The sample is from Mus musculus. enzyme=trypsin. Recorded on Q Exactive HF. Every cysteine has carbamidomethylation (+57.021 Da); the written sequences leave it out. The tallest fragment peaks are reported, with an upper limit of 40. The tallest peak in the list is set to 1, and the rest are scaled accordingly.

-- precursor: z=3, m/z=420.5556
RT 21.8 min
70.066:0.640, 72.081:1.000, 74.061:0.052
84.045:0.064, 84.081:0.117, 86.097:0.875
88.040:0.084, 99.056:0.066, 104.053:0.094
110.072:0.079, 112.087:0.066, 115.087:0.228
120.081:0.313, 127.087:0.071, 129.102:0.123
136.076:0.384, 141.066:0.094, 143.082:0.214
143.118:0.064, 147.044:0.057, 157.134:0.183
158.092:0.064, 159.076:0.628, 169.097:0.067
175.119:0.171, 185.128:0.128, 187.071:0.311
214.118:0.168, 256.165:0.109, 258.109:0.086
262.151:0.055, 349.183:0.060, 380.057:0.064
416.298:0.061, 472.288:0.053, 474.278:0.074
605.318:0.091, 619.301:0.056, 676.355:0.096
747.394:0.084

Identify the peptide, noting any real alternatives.
DAAAALAAMNGRK
ID confidence: high, 99%

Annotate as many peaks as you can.
74.06 y1(2+), 84.08 K-NH3 immonium, 86.10 L/I immonium, 88.04 a1, 104.05 M immonium, 112.09 R-NH3 immonium, 129.10 y1-H2O, 159.08 a2, 187.07 b2, 214.12 int(AAA), 256.17 int(AAL), 258.11 b3, 474.28 y4, 605.32 y5, 676.36 y6, 747.39 y7

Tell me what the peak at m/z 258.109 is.
At m/z 258.109: b3, corresponding to the first 3 residues (DAA), charge 1+.